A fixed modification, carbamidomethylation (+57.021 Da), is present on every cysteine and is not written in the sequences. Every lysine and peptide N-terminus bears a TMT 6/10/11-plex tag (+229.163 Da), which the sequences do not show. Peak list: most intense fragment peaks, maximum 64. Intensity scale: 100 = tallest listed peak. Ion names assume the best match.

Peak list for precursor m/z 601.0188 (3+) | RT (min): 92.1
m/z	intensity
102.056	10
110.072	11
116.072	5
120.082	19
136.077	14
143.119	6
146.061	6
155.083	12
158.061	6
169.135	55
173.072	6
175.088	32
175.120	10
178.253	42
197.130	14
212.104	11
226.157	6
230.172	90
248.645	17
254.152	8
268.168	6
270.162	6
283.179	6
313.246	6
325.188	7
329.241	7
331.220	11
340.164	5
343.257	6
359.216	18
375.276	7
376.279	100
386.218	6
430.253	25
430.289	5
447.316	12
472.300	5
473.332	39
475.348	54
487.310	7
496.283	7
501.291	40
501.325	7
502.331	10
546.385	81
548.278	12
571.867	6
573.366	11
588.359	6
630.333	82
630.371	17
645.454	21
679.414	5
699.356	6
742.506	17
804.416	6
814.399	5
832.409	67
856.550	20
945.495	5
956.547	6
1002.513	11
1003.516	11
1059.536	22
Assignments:
- y1 +K, 376.279
- y2 +V, 475.348
- y3 +A, 546.385
- y4 +V, 645.454
- y5 +P, 742.506
- y7 +GG, 856.550
- b1 +E, 359.216
- b2 +A, 430.253
- b3 +A, 501.291
- b4 +E, 630.333
- b5 +W[+15.9949], 832.409
- b6 +I, 945.495
- b7 +G, 1002.513
- b8 +G, 1059.536
- b5-H2O, 814.399
- a1, 331.220
- a5, 804.416
- internal-GP, 155.083
- internal-PV-CO, 169.135
- internal-PV, 197.130
- internal-GGP, 212.104
- internal-GPV, 254.152
- internal-PVA, 268.168
- internal-IGGP, 325.188
- imm. E, 102.056
- tag ion, 230.172
- b7 M+1, 1003.516
Best candidate: EAAEW[+15.9949]IGGPVAVK (prob. 90%)
Modifications: oxidation on W5 | Calculated mass: 1800.0187 Da | Precursor error: +8.8 ppm | Bonds covered: 12 of 12 | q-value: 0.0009 | Protein match: Succinate--CoA ligase (ADP-forming) (Dhaf_3089, B8G051) | Position in protein: 34-46

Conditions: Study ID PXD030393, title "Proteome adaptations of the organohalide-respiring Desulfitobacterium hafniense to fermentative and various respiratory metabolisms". The sample material stems from Desulfitobacterium hafniense DCB-2. Sample conditions: strain: DCB-2; material: cells; extract: OFF-Gel peptide fraction; fraction: 02. Digestion was done with trypsin. Fragment spectra were generated by HCD and measured on Orbitrap Fusion Lumos.